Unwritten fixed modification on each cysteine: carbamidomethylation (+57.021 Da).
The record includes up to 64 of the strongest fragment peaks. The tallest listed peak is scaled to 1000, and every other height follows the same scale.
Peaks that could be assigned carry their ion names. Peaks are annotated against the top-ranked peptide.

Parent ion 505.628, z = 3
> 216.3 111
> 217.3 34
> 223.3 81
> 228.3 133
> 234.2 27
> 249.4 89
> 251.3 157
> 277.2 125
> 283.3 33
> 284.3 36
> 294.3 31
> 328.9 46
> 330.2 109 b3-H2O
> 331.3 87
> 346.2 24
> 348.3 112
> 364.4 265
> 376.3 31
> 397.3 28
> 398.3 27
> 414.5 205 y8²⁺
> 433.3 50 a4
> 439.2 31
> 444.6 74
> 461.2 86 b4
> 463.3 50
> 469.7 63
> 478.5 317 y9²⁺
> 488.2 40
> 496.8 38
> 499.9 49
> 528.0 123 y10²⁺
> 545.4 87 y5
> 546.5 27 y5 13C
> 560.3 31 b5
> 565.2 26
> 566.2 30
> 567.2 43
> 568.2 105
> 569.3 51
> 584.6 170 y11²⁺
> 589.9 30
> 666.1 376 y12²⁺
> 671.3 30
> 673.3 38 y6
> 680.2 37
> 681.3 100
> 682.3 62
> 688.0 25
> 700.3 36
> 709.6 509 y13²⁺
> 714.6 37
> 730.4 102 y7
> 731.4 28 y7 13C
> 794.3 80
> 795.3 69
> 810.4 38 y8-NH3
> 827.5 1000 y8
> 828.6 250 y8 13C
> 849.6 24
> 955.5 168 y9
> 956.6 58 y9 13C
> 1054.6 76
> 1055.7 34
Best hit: PSYLVKPGQTIGVR
Est. probability: 0.99
Close rivals: none close
Monoisotopic mass: 1513.8617 Da; Bonds covered: 9 of 13; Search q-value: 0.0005; Protein's organism: Bacillus subtilis; Measured neutral mass: 1513.862 Da

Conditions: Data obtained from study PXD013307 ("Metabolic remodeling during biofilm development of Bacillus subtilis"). Sampled organism(s): Bacillus subtilis subsp. subtilis NCIB 3610 = ATCC 6051 = DSM 10. Conditions of this sample: strain: NCIB 3610; material: pellicle biofilm cells; time: 32 h. Proteins were cut into peptides with trypsin. For these spectra the fragmentation method was HCD. Fragments were measured at unit resolution, so match them within 0.5 m/z.